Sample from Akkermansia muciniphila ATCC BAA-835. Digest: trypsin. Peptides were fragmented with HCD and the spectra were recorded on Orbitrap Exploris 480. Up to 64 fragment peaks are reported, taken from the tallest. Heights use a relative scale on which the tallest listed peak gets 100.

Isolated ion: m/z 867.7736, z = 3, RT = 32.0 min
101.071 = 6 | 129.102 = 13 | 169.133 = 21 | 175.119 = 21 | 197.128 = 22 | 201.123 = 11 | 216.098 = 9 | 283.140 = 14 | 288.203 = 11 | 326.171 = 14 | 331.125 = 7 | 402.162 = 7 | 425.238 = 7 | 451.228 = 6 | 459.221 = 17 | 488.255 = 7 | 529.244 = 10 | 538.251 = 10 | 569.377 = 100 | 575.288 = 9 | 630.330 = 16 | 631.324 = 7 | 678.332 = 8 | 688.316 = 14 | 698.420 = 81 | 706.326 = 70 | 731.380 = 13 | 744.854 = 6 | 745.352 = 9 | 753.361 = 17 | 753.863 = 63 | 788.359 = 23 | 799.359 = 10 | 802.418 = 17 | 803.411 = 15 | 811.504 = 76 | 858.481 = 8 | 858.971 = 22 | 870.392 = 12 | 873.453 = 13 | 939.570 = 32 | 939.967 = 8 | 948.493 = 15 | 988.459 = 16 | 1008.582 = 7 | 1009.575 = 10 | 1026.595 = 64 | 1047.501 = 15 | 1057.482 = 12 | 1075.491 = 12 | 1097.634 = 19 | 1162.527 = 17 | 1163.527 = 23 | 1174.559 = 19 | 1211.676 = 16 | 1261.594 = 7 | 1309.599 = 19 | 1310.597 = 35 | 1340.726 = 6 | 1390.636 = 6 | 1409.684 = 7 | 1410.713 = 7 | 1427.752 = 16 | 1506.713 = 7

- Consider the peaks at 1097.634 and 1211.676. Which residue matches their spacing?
  The difference is 114.042, which corresponds to asparagine (N), residue mass 114.043.

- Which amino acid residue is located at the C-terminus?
  R, arginine.

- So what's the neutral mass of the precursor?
  Using (m/z − 1.00728) × 3, the mass is 2600.299 Da.

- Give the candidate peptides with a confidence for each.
  1. KLDMSMPGQSVSENASQIEPALIR - 0.99

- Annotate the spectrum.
  175.12 (y1); 288.20 (y2); 569.38 (y5); 698.42 (y6); 811.50 (y7); 939.57 (y8); 1026.60 (y9); 1097.63 (y10); 1211.68 (y11); 1340.73 (y12); 1427.75 (y13); 948.49 (y18^2); 488.26 (b4); 575.29 (b5); 706.33 (b6); 988.46 (b9); 1075.49 (b10); 538.25 (b10^2); 1174.56 (b11); 1261.59 (b12); 1390.64 (b13); 788.36 (b15^2); 1008.58 (y9-18); 1009.58 (y9-17); 1410.71 (y13-17); 688.32 (b6-18); 1057.48 (b10-18); 529.24 (b10-18^2); 678.33 (a6); 1047.50 (a10); 216.10 (internal QS); 283.14 (internal PGQ); 331.13 (internal SEN); 402.16 (internal SENA); 101.07 (Q immonium)

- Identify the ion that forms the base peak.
  m/z 569.377 is due to y5, that is, the last 5 residues (PALIR), charge 1+.

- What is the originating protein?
  Biopolymer transport protein ExbD/TolR (Amuc_0546, B2UP14), residues 44 to 67.

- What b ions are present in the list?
  b4, b5, b6, b9, b10, b11, b12, b13 and b15.

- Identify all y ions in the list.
  y1, y2, y5, y6, y7, y8, y9, y10, y11, y12, y13 and y18.